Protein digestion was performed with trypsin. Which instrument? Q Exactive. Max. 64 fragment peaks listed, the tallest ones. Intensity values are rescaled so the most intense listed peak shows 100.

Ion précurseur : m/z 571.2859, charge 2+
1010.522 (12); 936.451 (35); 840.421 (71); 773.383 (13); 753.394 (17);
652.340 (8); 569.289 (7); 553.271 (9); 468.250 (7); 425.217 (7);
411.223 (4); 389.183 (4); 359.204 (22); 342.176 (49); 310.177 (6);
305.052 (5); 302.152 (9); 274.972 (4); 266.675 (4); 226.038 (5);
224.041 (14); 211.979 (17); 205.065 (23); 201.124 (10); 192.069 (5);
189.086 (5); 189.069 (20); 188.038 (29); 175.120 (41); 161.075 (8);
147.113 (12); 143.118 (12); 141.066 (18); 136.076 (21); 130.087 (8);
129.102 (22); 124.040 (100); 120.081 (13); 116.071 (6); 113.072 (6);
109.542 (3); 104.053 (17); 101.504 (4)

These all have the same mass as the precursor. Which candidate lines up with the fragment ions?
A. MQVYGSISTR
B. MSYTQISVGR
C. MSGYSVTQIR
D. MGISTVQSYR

Best fit: D
Count of matched b and y ions: 2 for A, 2 for B, 2 for C and 10 for D.

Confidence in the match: 99%
Fragment ions:
| m/z | ion |
|---|---|
| 104.05 | immonium M |
| 136.08 | immonium Y |
| 161.08 | a2 |
| 175.12 | y1 |
| 189.07 | b2 |
| 302.15 | b3 |
| 389.18 | b4 |
| 425.22 | y3 |
| 468.25 | y8-H2O^2 |
| 553.27 | y4 |
| 652.34 | y5 |
| 753.39 | y6 |
| 840.42 | y7 |
| 1010.52 | y9 |